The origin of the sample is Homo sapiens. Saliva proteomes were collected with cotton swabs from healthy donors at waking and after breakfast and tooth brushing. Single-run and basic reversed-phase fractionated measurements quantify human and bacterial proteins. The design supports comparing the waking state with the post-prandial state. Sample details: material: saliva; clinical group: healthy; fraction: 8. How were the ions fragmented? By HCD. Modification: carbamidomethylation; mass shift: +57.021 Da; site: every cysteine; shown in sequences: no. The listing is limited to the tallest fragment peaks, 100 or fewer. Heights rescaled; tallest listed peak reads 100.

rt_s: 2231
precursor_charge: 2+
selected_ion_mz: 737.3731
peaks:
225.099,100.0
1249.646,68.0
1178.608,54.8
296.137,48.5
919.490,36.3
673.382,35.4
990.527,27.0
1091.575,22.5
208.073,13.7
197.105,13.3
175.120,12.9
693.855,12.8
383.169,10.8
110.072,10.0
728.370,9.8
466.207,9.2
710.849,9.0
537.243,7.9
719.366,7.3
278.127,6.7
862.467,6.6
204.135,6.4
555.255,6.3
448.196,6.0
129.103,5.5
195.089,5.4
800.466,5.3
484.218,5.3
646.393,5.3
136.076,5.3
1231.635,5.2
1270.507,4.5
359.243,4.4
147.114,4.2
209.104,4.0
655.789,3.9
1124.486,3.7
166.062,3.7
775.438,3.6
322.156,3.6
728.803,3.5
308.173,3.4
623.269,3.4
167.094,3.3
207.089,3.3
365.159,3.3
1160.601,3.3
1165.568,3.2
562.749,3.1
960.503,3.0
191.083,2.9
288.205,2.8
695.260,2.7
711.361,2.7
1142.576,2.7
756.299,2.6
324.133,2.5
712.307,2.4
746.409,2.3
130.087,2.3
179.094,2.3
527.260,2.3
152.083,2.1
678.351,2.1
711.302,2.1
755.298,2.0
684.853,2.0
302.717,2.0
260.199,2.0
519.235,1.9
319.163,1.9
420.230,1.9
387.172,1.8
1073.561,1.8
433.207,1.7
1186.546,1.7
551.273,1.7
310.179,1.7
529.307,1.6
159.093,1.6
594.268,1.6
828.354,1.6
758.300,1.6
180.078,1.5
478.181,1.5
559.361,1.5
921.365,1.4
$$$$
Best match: SHASTAGSESSLALR [0.99]
Elemental formula: C59H100N20O24
Monoisotopic mass: 1472.7219 Da
Mass error: +6.6 ppm
Intensity explained: 72%
Backbone bonds with an ion: 13 of 14
Protein: Scavenger receptor cysteine-rich domain-containing protein DMBT1 (DMBT1, Q9UGM3)
Annotated peaks: [(225.099, "b2"), (1249.646, "y13"), (1178.608, "y12"), (296.137, "b3"), (919.490, "y9"), (990.527, "y10"), (1091.575, "y11"), (197.105, "a2"), (175.120, "y1"), (693.855, "y14++"), (383.169, "b4"), (110.072, "imm H"), (728.370, "prec-H2O++"), (466.207, "b5-H2O"), (537.243, "b6-H2O"), (278.127, "b3-H2O"), (862.467, "y8"), (555.255, "b6"), (484.218, "b5"), (646.393, "y6"), (1231.635, "y13-H2O"), (359.243, "y3"), (209.104, "int HA"), (775.438, "y7"), (207.089, "b2-H2O"), (365.159, "b4-H2O"), (1160.601, "y12-H2O"), (288.205, "y2"), (527.260, "a6"), (684.853, "y14-H2O++"), (1073.561, "y11-H2O"), (1186.546, "b13"), (594.268, "b7-H2O"), (828.354, "b9"), (559.361, "y5")]